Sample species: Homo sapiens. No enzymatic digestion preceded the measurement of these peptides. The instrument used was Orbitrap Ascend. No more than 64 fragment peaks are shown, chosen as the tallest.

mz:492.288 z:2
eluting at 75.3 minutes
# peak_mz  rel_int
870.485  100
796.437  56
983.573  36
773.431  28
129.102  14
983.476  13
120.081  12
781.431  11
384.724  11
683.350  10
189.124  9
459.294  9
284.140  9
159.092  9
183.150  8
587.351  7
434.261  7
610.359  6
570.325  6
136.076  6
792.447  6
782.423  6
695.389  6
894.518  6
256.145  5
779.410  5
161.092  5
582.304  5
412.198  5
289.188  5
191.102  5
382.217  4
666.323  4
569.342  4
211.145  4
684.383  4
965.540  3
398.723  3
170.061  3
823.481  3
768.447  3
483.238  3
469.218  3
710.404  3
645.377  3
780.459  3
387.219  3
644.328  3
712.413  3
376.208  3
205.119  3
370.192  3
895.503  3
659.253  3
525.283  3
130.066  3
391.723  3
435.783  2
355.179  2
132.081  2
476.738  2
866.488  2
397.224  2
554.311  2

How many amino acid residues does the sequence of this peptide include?
A total of 9 residues.

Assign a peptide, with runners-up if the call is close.
LPWQGLKAA - near certain, 99%

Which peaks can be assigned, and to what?
159.092,Imm-W
161.092,y2+
183.150,a2+
211.145,b2+
289.188,y3+
387.219,y7++
397.224,b3+
412.198,int(PWQ)
459.294,y5+
469.218,int(PWQG)
525.283,b4+
554.311,a5+
570.325,y6-NH3+
582.304,b5+
587.351,y6+
695.389,b6+
710.404,int(PWQGLK)
773.431,y7+
823.481,b7+
870.485,y8+
894.518,b8+
983.573,precursor+

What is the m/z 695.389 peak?
m/z 695.389, ion b6+, the first 6 residues (LPWQGL), charge 1+.

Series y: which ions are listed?
y2, y3, y5, y6, y7 and y8.

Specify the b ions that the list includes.
b2, b3, b4, b5, b6, b7 and b8.

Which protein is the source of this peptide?
Casein kinase I isoform delta (CSNK1D, P48730), residues 211 to 219; it is shared, with other genes numbering 2.